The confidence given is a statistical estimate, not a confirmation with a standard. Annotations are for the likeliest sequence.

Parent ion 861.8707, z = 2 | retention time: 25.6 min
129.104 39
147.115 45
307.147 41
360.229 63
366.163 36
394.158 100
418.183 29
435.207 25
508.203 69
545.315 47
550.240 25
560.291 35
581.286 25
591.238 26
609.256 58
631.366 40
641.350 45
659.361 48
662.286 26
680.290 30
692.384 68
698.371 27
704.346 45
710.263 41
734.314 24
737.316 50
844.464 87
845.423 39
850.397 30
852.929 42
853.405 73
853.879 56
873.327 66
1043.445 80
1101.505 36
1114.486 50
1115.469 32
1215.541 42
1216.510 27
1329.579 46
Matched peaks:
129.104 → y1-H2O
147.115 → y1
307.147 → y2
366.163 → a3
394.158 → b3
418.183 → y3-NH3
435.207 → y3
508.203 → b4
550.240 → y4
591.238 → b5-H2O
609.256 → b5
662.286 → b6-H2O
680.290 → b6
710.263 → y5
737.316 → b7
850.397 → b8
873.327 → y6
1043.445 → y8
1114.486 → y9
1215.541 → y10
1329.579 → y11
Peptide call: C(pyrocam)IHNTAGIYC(cam)DQC(cam)K (prob. 70%); or another sequence or form (prob. 30%)

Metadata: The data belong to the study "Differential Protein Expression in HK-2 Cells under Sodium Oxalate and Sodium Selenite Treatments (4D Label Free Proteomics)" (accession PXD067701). Sample origin: Homo sapiens. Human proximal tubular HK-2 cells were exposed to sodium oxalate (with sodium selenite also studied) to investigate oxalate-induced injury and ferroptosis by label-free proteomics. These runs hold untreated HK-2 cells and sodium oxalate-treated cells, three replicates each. Digestion was done with trypsin. Instrument = Q Exactive; fragmentation = HCD.